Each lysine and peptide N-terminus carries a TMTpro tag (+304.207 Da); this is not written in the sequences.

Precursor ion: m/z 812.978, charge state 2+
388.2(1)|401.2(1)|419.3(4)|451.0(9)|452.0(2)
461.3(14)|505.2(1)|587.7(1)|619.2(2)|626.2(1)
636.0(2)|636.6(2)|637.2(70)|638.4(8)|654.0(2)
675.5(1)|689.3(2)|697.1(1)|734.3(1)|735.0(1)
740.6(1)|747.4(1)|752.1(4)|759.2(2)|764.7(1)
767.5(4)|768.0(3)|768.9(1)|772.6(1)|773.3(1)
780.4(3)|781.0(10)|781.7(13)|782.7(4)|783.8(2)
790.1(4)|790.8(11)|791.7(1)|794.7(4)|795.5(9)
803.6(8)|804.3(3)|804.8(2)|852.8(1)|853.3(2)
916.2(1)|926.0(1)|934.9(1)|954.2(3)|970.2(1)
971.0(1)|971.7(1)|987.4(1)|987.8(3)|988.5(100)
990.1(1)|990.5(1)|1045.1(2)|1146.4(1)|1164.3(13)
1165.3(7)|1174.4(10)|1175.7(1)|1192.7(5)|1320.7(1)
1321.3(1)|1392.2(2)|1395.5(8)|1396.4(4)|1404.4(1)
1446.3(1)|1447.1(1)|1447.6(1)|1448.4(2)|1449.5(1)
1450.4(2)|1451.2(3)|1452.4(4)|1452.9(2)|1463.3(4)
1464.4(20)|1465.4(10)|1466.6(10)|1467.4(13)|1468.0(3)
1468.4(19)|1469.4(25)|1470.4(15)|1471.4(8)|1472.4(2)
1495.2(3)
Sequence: RPLTTDGEK
Probability: 95%
Also possible: n/a
Chemical formula: C58[13C]14H123N15[15N]4O22
Theoretical neutral mass: 1623.9441 Da
Residues whose order the peaks leave open: P2-L3, G7-E8
Labelled peaks:
mz,ion
451.0,y(1)
452.0,y(1) 13C
461.3,b(1)
637.2,y(3)
638.4,y(3) 13C
752.1,y(4)
803.6,p-H2O++
954.2,y(6)
988.5,b(6)
1164.3,y(8)
1165.3,y(8) 13C
1174.4,b(8)

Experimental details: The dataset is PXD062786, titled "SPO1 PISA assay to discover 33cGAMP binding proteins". Organism(s): Bacillus phage SPO1. Sample conditions: material: phage-infected cell lysate; extract: soluble protein after heat treatment (PISA); multiplexed conditions: buffer control, 3′3′-cGAMP 200 µM, 3′3′-cGG 200 µM; heat gradient 48–58 °C. Enzymatic digestion was performed using trypsin. The instrument in this experiment was Orbitrap Eclipse; ions were fragmented by CID. MS2 resolution: low (0.5 m/z tolerance).